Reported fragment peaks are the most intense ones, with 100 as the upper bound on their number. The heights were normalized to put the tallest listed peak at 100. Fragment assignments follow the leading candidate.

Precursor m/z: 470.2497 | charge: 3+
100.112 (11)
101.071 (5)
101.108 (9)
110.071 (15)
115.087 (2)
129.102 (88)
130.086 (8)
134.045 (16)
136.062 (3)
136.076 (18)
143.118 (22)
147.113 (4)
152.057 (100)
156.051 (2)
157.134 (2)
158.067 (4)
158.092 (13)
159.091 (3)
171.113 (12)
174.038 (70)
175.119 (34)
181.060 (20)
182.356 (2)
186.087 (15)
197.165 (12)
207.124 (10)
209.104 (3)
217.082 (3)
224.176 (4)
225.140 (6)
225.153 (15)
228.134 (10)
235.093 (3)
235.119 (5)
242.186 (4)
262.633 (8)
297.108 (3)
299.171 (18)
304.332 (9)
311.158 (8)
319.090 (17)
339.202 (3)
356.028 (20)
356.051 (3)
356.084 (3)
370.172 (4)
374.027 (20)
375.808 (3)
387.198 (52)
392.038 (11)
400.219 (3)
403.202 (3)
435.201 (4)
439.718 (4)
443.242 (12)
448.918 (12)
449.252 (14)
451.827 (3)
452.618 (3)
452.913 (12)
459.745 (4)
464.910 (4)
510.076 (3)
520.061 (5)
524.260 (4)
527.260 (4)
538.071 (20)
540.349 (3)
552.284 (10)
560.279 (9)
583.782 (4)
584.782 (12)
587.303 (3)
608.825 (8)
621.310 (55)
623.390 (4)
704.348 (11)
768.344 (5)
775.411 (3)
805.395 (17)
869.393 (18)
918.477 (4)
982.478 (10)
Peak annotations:
- a1, 101.108
- imm. H, 110.071
- y1-NH3, 158.092
- y1, 175.119
- b2-H2O, 224.176
- b2, 242.186
- y4++, 262.633
- internal LNA, 299.171
- y5++, 311.158
- b3-NH3, 339.202
- y3-NH3, 370.172
- y3, 387.198
- internal NALT, 400.219
- y7-CH4SO++, 403.202
- y7++, 435.201
- b8++, 443.242
- p-CH4SO+++, 448.918
- p-CH4SO+++ iso1, 449.252
- y4, 524.260
- y9++, 527.260
- b5, 540.349
- y5, 621.310
- b6-H2O, 623.390
- y6-CH4SO, 704.348
- y6, 768.344
- y7-CH4SO, 805.395
- y7, 869.393
- y8-CH4SO, 918.477
- y8, 982.478
Best match: KLNALTM[+15.9949]PHPDR
Posterior probability: 99%
Calculated mass: 1407.7293 Da; Precursor mass error: -1.4 ppm; Matched intensity: 35%; Observed mass: 1407.727 Da; Order not shown by the fragments: K1-L2, P10-D11

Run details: Digestion enzyme: trypsin. Instrument: Q Exactive HF (fragmentation by HCD).